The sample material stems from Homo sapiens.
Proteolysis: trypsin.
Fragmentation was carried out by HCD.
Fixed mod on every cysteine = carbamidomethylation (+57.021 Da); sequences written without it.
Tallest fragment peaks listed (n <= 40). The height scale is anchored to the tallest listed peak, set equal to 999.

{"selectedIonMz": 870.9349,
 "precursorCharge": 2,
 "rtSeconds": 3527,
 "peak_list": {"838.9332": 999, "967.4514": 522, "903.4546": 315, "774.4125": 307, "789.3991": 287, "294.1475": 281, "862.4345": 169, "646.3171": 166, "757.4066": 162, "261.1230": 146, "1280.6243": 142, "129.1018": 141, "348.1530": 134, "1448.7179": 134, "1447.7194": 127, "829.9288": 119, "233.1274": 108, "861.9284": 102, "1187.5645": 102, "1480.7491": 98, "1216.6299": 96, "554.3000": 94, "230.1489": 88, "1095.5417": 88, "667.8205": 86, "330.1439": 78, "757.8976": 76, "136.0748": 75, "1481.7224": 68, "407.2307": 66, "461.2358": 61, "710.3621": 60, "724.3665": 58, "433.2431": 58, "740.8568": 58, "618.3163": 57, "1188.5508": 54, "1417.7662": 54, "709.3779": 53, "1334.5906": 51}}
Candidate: YPSLGQKPGGSDFLM(+15.99)K
Certainty: 0.99
Modified residues: oxidation on M15
Formula: C78H121N19O24S
Taxon: Homo sapiens
Fragment assignments: 129.1018 y1-H2O; 136.0748 Y immonium; 230.1489 y2-CH4SO; 233.1274 a2; 261.1230 b2; 294.1475 y2; 330.1439 b3-H2O; 348.1530 b3; 407.2307 y3; 433.2431 a4; 461.2358 b4; 554.3000 y4; 646.3171 b6; 667.8205 b13^2; 724.3665 b14^2; 757.4066 y15-CH4SO^2; 774.4125 b7; 789.3991 y15^2; 838.9332 parent-CH4SO^2; 861.9284 parent-H2O^2; 862.4345 parent-H2O^2+i; 903.4546 y9-CH4SO; 967.4514 y9; 1095.5417 y10; 1187.5645 b12; 1216.6299 y12-CH4SO; 1280.6243 y12; 1447.7194 b14; 1448.7179 b14+i; 1480.7491 y14